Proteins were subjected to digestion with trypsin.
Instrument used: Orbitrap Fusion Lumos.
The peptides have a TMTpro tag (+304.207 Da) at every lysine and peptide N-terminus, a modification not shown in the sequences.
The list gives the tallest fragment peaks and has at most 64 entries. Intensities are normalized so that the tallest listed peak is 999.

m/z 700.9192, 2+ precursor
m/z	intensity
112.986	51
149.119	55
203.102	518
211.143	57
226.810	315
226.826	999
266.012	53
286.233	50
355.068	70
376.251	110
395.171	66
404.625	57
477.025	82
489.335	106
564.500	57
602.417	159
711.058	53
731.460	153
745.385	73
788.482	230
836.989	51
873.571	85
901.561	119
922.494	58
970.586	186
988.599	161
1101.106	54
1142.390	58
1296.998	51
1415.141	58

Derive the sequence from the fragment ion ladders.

A precursor at m/z 700.9192 with charge 2+ means a neutral mass of 1399.824 Da.

The b-ion series, read from the N-terminus, with a start of 1.007 (one proton):
b1 376.251: +375.244 = A with the terminal +304.21
b2 489.335: +113.084 = L/I
b3 602.417: +113.082 = L/I
b4 731.460: +129.043 = E
b5 788.482: +57.022 = G
b6 901.561: +113.079 = L/I
b7 988.599: +87.038 = S
From the end of the b ladder to the whole peptide (MH+, less water): 394.22 = unidentified residues

Sequence with mass gaps: ALLEGLS[394.22]. Leu and Ile weigh the same, so both are written L.

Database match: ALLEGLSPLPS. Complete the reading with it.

394.22 Da is PLPS, whose residues add up to 394.222.
Calculated mass 1399.825 Da; observed 1399.824 Da.

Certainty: 99%
Fragment matches: 203.102: y2 | 788.482: b5 | 970.586: b7-H2O | 988.599: b7 | 602.417: b3 | 731.460: b4 | 901.561: b6 | 376.251: b1 | 489.335: b2 | 873.571: a6 | 211.143: int PL